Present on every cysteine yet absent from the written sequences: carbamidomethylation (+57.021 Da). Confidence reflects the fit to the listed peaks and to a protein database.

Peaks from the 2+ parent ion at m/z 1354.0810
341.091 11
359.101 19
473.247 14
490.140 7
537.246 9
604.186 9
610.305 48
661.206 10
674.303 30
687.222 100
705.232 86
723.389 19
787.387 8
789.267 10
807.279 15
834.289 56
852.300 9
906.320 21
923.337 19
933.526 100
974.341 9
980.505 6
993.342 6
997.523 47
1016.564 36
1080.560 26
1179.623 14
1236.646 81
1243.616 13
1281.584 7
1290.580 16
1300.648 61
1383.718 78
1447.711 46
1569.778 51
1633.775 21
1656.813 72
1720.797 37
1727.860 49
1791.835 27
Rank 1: (pyro)-QSCMNTFASWFGYM(ox)PLIHSQM(ox)R
Assignment confidence: probable
Alternative assignments: none close
Mods: cyclisation to pyroglutamate on the N-terminus, oxidation on M14 and oxidation on M21 | Error: -0.5 ppm | Backbone bonds with an ion: 10 of 21 | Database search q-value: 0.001 | Protein: Exostosin-1 (EXT1, Q16394) | Residues: 702-723 | Taxon: Homo sapiens | Measured neutral mass: 2706.147 Da | Order taken from the database: Q1-C3, S9-M14, P15-L16, S19-R22
Peak labels:
341.091 b3-H2O
359.101 b3
473.247 y4-CH4SO
490.140 b4
537.246 y4
604.186 b5
610.305 y5-CH4SO
674.303 y5
687.222 b6-H2O
705.232 b6
723.389 y6-CH4SO
787.387 y6
834.289 b7-H2O
852.300 b7
923.337 b8
933.526 y8-CH4SO
980.505 y8-NH3
993.342 b9-NH3
997.523 y8
1080.560 y9-CH4SO
1243.616 y10-CH4SO
1300.648 y11-CH4SO
1447.711 y12-CH4SO

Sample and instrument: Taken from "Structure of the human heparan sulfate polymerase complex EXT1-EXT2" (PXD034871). The analysed material came from Homo sapiens. Experimental condition: strain: FreeStyle 293-F; material: purified recombinant protein complex (EXT1-EXT2); genotype: co-expression of N-terminally truncated EXT1 and EXT2 (His-tagged, secreted); extract: in-gel trypsin digest. The digestion used trypsin. The experiment used Q Exactive as its mass spectrometer.